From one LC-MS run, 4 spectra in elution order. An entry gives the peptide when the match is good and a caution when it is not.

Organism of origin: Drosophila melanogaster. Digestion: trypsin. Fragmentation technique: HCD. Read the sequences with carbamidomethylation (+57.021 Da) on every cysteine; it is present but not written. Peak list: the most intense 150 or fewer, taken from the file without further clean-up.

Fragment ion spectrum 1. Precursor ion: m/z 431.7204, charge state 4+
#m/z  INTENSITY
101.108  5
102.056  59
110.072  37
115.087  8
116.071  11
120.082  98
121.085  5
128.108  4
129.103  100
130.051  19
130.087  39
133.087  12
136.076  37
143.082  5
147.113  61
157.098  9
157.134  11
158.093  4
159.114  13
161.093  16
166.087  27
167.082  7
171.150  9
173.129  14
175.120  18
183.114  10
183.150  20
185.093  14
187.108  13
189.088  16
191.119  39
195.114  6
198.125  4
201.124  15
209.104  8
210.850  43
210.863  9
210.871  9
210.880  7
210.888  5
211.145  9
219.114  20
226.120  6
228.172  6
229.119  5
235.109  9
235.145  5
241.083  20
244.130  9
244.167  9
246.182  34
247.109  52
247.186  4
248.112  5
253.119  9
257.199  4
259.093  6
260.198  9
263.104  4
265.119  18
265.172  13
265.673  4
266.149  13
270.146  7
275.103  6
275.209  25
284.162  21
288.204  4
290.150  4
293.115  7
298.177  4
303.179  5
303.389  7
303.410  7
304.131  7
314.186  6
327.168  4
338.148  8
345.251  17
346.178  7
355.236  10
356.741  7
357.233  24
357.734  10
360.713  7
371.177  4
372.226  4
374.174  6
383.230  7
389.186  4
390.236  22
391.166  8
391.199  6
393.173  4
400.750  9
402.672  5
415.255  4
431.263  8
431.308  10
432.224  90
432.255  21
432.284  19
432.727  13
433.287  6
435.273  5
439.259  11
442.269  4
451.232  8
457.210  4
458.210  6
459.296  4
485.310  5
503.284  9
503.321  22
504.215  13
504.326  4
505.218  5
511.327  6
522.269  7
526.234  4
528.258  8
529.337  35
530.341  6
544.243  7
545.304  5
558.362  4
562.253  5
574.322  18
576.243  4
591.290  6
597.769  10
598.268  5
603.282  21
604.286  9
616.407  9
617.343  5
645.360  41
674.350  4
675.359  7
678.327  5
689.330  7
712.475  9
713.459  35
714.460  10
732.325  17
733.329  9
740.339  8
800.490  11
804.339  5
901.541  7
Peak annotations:
147.113 y1+
246.182 y2+
345.251 y3+
173.129 y3++
529.337 y5+
265.172 y5++
391.166 b3+
804.339 b6+
402.672 b6++
597.769 b9++
129.103 y1-H2O+
130.087 y1-NH3+
228.172 y2-H2O+
415.255 y4-NH3+
511.327 y5-H2O+
327.168 b3-CH4SO+
603.282 b5-CH4SO+
740.339 b6-CH4SO+
458.210 b7-NH3++
101.108 a1+
266.149 PSV-H2O internal
284.162 PSV internal
383.230 PSVV internal
391.199 KFD internal
528.258 HKFD internal
102.056 E immonium
110.072 H immonium
120.082 F immonium
121.085 F immonium iso1
247.186 y2+ iso1
265.673 y5++ iso1
530.341 y5+ iso1
598.268 b9++ iso1
604.286 b5-CH4SO+ iso1
Sequence: KM[Oxidation]DFEHKFDPSVVK picked at isotope +1 [60%]

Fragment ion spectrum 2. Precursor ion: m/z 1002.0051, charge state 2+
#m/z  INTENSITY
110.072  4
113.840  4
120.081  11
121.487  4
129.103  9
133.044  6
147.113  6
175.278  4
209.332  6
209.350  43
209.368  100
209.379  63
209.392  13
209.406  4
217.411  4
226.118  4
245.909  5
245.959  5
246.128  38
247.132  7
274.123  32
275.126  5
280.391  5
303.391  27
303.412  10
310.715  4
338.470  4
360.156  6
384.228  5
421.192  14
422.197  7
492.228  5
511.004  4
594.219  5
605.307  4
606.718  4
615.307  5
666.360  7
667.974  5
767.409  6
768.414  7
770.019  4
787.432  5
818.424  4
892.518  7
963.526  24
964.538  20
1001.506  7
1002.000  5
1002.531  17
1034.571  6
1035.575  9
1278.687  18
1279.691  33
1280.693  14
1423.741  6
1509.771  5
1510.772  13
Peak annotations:
147.113 y1+
666.360 y5+
767.409 y6+
963.526 y8+
1034.571 y9+
1278.687 y11+
1509.771 y14+
274.123 b2+
421.192 b3+
492.228 b4+
129.103 y1-H2O+
133.044 a1+
246.128 a2+
120.081 F immonium
247.132 a2+ iso1
275.126 b2+ iso1
422.197 b3+ iso1
768.414 y6+ iso1
964.538 y8+ iso1
1035.575 y9+ iso1
1279.691 y11+ iso1
1280.693 y11+ iso2
1510.772 y14+ iso1
Sequence: CIFASGSPFAPVTYNNKK picked at isotope +2 [99%]

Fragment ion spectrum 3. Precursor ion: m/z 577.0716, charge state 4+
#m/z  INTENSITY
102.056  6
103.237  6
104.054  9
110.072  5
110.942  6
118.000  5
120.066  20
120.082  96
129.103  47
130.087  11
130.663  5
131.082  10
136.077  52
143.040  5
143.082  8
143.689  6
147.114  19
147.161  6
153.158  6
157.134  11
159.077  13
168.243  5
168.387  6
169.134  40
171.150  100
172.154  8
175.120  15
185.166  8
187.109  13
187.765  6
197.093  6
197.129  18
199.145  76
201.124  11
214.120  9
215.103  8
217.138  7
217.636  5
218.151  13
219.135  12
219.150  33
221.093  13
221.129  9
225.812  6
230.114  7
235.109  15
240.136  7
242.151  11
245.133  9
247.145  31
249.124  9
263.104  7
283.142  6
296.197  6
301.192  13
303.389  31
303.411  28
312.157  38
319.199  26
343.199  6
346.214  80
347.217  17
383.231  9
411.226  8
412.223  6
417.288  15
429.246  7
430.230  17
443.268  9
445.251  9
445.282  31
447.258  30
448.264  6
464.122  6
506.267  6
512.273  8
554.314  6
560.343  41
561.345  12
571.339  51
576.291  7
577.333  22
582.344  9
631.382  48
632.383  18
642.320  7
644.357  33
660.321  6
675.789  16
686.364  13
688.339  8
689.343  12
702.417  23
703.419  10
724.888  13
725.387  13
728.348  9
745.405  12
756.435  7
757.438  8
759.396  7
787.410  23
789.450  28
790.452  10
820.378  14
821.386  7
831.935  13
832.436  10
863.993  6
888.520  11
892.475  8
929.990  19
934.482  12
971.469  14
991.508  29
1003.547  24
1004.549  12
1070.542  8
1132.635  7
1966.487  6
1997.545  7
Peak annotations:
147.114 y1+
218.151 y2+
319.199 y3+
447.258 y4+
560.343 y5+
631.382 y6+
702.417 y7+
789.450 y8+
888.520 y9+
1003.547 y10+
724.888 y14++
831.935 y16++
929.990 y18++
199.145 b2+
346.214 b3+
445.282 b4+
756.435 b7+
129.103 y1-H2O+
130.087 y1-NH3+
201.124 y2-NH3+
301.192 y3-H2O+
429.246 y4-H2O+
430.230 y4-NH3+
343.199 y7-NH3++
171.150 a2+
417.288 a4+
131.082 SA-CO internal
143.082 AA internal
159.077 SA internal
169.134 VP-CO internal
187.109 VS internal
197.129 VP internal
215.103 VD internal
219.150 VF-CO internal
230.114 QT internal
242.151 LQ internal
247.145 VF internal
296.197 VPV internal
312.157 PVD internal
411.226 VPVD internal
443.268 VFVP internal
512.273 PVDVT internal
102.056 E immonium
120.082 F immonium
172.154 a2+ iso1
347.217 b3+ iso1
448.264 y4+ iso1
561.345 y5+ iso1
632.383 y6+ iso1
703.419 y7+ iso1
725.387 y14++ iso1
757.438 b7+ iso1
790.452 y8+ iso1
832.436 y16++ iso1
1004.549 y10+ iso1
Sequence: VVFVPVDVTSEKDVSAALQTAK picked at isotope +2 [99%]

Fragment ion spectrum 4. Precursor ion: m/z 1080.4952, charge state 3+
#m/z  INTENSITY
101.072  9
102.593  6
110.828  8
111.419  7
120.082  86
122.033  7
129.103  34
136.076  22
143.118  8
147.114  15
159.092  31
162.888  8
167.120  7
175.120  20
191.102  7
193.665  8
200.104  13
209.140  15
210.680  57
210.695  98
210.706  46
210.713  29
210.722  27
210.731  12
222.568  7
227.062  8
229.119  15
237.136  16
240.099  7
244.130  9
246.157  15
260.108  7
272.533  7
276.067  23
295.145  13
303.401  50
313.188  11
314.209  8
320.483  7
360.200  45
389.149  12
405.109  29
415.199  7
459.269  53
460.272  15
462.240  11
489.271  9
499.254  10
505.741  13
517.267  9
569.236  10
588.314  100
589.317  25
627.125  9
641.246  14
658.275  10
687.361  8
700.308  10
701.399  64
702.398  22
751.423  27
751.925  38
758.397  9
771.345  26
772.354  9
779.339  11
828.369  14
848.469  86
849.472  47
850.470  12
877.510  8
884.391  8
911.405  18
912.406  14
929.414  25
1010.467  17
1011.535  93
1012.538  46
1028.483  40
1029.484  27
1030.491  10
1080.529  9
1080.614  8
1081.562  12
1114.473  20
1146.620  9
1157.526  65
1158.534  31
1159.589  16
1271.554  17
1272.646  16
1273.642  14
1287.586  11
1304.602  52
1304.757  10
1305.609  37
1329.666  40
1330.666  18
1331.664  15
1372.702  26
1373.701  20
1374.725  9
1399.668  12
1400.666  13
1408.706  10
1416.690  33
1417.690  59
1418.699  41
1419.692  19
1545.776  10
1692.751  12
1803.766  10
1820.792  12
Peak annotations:
175.120 y1+
246.157 y2+
360.200 y3+
459.269 y4+
588.314 y5+
701.399 y6+
848.469 y7+
1011.535 y8+
1272.646 y10+
1329.666 y11+
1416.690 y12+
1820.792 y15+
237.136 b2+
700.308 b6+
771.345 b7+
828.369 b8+
929.414 b9+
1028.483 b10+
1157.526 b11+
1304.602 b12+
1417.690 b13+
1692.751 b15+
911.405 b16++
1010.467 b10-H2O+
505.741 b10-H2O++
1287.586 b12-NH3+
1399.668 b13-H2O+
1400.666 b13-NH3+
1803.766 b16-H2O+
209.140 a2+
229.119 VE internal
276.067 CD internal
389.149 LCD internal
405.109 CDE internal
489.271 VEFL internal
120.082 F immonium
136.076 Y immonium
460.272 y4+ iso1
589.317 y5+ iso1
702.398 y6+ iso1
772.354 b7+ iso1
849.472 y7+ iso1
850.470 y7+ iso2
1012.538 y8+ iso1
1029.484 b10+ iso1
1030.491 b10+ iso2
1158.534 b11+ iso1
1273.642 y10+ iso1
1305.609 b12+ iso1
1330.666 y11+ iso1
1331.664 y11+ iso2
1418.699 b13+ iso1
1419.692 b13+ iso2
Sequence: HVGYENAGTVEFLCDESGNFYFIEVNAR picked at isotope +2 [99%]